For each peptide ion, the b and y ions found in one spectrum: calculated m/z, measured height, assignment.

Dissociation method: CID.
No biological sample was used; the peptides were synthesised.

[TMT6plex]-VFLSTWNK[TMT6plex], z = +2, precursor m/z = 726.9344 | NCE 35
> 329.239 52 = b1+;
> 376.276 23 = y1+;
> 432.742 1 = y5++;
> 476.307 59 = b2+;
> 489.285 3 = y6++;
> 490.319 34 = y2+;
> 562.819 3 = y7++;
> 589.391 59 = b3+;
> 676.398 77 = y3+;
> 777.471 60 = b5+;
> 864.478 92 = y5+;
> 963.550 12 = b6+;
> 977.562 50 = y6+;
> 1077.593 19 = b7+;
> 1124.630 100 = y7+

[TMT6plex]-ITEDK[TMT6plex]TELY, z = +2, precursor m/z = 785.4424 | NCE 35
> 343.254 9 = b1+;
> 444.302 3 = b2+;
> 523.318 6 = b5++;
> 573.842 20 = b6++;
> 638.363 100 = b7++;
> 688.371 47 = b4+;
> 694.906 43 = b8++;
> 882.513 42 = y5+;
> 997.540 9 = y6+;
> 1126.583 5 = y7+;
> 1227.631 21 = y8+

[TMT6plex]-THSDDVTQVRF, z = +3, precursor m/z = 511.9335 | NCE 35
> 166.086 2 = y1+;
> 234.642 6 = b2++;
> 278.158 10 = b3++;
> 322.187 8 = y2+;
> 325.685 7 = y5++;
> 331.218 2 = b1+;
> 335.672 31 = b4++;
> 375.219 2 = y6++;
> 393.185 100 = b5++;
> 421.256 19 = y3+;
> 432.732 1 = y7++;
> 442.719 33 = b6++;
> 468.277 18 = b2+;
> 490.246 4 = y8++;
> 493.243 10 = b7++;
> 533.762 2 = y9++;
> 549.314 27 = y4+;
> 555.309 2 = b3+;
> 557.272 7 = b8++;
> 606.807 2 = b9++;
> 650.362 76 = y5+;
> 670.336 3 = b4+;
> 684.857 3 = b10++;
> 749.430 15 = y6+;
> 785.363 10 = b5+;
> 864.457 14 = y7+;
> 884.431 4 = b6+;
> 979.484 4 = y8+